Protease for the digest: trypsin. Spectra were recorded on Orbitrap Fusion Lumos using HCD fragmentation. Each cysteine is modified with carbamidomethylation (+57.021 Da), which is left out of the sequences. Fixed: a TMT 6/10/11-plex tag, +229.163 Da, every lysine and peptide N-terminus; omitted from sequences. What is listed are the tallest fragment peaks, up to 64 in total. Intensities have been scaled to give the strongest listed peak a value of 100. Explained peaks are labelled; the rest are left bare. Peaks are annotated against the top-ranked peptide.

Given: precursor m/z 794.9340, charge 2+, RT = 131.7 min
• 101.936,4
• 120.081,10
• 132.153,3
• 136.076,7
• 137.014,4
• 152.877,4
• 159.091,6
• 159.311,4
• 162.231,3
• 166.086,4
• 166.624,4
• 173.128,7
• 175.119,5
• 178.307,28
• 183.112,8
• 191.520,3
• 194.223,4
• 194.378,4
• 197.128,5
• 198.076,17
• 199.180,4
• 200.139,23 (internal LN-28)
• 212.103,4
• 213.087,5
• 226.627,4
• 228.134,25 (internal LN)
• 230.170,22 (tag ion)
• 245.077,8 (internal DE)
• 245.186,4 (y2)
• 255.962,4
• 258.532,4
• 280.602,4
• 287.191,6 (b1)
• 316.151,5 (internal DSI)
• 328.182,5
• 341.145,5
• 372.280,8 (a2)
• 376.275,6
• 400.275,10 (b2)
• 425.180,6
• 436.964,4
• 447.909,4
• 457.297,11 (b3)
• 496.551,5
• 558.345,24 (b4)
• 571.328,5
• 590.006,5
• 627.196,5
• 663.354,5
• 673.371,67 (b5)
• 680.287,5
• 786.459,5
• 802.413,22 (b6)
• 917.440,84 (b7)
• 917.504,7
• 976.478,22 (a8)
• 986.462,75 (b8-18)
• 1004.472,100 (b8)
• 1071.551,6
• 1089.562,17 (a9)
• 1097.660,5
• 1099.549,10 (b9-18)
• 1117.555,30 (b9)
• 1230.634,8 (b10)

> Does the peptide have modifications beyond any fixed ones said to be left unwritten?
Modifications to report: none.

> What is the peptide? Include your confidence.
GLGTDEDSILNLL
Reliability: 0.99
Also possible: n/a

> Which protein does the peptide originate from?
Annexin A5 (Anxa5, P48036), residues 28 to 40.